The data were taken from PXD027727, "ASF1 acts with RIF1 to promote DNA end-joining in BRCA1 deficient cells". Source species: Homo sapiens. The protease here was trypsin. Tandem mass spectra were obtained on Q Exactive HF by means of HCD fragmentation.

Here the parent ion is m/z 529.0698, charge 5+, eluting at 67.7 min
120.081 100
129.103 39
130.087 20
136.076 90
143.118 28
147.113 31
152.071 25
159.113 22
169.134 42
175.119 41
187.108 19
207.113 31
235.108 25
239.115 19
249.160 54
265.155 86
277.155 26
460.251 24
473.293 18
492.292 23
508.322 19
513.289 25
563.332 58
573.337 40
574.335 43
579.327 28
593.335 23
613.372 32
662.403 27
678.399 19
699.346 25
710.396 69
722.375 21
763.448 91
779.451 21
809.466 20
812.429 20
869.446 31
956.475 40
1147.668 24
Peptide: IYAEDPSNNFM(+15.99)PVAGPLVHLSTPR (prob. 0.90)
Molecular formula: C118H181N31O36S; Mass error: +4.5 ppm; Explained intensity: 37%; Bond coverage: 7 of 23; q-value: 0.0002; Source protein: Methylcrotonoyl-CoA carboxylase subunit alpha, mitochondrial (MCCC1, Q96RQ3); Species: Homo sapiens; Neutral mass: 2640.313 Da
Fragment assignments: 175.12 [y_1], 460.25 [y_4], 573.34 [y_5], 710.40 [y_6], 809.47 [y_7], 1147.67 [y_11], 574.34 [y_11^2], 277.16 [b_2], 249.16 [a_2], 120.08 [immonium F], 136.08 [immonium Y]